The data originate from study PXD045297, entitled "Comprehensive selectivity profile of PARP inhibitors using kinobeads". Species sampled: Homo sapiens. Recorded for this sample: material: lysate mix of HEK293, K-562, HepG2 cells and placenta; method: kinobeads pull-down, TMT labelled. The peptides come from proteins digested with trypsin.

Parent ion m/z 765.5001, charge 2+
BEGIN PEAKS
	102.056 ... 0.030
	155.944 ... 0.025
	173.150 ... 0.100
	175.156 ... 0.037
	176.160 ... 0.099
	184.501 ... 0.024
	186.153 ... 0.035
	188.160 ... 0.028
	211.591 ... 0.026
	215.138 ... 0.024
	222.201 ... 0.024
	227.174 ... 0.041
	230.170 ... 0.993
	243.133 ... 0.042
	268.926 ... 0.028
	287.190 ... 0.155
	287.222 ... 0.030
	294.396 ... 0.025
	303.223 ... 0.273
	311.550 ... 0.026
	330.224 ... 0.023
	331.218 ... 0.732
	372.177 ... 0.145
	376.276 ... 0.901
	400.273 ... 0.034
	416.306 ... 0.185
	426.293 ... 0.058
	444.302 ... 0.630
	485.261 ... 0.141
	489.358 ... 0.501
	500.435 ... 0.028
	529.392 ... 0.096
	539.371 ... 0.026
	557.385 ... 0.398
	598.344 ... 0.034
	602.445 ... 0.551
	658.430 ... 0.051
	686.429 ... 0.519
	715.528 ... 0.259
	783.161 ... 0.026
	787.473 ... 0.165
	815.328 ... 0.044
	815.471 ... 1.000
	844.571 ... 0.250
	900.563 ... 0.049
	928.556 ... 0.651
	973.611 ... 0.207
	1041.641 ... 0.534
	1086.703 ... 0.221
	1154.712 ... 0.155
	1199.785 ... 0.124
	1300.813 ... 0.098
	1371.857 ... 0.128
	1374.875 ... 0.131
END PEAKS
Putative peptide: (+229.16)-TILEEILIK(+229.16)
Reliability: 0.99
Modifications: a TMT 6/10/11-plex tag on the N-terminus and a TMT 6/10/11-plex tag on K9
Chemical formula: C66[13C]8H130N12[15N]2O19
Theoretical neutral mass: 1528.9846 Da
Error: +0.7 ppm
Explained intensity: 88%
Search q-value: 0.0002
Neutral mass: 1528.986 Da
Termini: one end was not made by the enzyme
Order not shown by the fragments: none
Ions assigned:
376.276,y1
489.358,y2
602.445,y3
715.528,y4
844.571,y5
973.611,y6
1086.703,y7
1199.785,y8
331.218,b1
444.302,b2
557.385,b3
686.429,b4
815.471,b5
928.556,b6
1041.641,b7
426.293,b2-H2O
539.371,b3-H2O
303.223,a1
416.306,a2
529.392,a3
658.430,a4
787.473,a5
900.563,a6
215.138,internal LE-CO
227.174,internal IL
243.133,internal LE
372.177,internal LEE
485.261,internal ILEE
102.056,imm. E
230.170,cleaved tag